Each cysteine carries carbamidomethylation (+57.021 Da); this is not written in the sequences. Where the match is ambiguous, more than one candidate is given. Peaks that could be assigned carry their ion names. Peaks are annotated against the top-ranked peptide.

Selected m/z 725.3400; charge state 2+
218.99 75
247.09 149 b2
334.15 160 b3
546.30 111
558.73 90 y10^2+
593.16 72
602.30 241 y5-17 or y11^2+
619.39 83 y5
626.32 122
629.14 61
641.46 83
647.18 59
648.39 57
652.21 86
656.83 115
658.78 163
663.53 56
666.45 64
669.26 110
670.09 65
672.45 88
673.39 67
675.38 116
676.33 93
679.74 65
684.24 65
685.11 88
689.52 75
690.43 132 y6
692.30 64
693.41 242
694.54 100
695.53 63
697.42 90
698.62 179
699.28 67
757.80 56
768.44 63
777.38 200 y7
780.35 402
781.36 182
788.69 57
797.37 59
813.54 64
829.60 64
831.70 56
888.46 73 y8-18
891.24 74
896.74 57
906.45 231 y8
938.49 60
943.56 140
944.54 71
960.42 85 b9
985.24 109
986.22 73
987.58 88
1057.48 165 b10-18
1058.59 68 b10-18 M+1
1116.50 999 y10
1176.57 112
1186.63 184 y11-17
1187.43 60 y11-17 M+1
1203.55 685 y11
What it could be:
* M(ox)VSPIESAEDLS(fo)K	highly likely, 85%
PTMs: oxidation on M1 and formylation on S12; Calculated monoisotopic mass: 1448.6705 Da; Matched intensity: 44%; Bond coverage: 7 of 12; Observed mass: 1448.665 Da; Residues whose order the peaks leave open: M1-V2, P4-I5, D10-K13

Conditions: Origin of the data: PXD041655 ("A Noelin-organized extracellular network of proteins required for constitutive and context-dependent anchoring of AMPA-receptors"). The study covers Mus musculus and Rattus norvegicus. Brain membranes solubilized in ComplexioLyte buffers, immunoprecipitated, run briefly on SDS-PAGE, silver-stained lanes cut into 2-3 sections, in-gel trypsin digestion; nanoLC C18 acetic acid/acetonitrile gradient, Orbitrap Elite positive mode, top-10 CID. Recorded for this sample: method: Orbitrap Elite, nanoLC-MS/MS, CID top-10, positive; genotype: Noelin-1/2/3 triple knockout; treatment: affinity purification with anti-GluA1-4 antibody mix. enzyme=trypsin. Precursors were fragmented using CID. Low-resolution MS/MS; allow 0.5 m/z on fragment masses.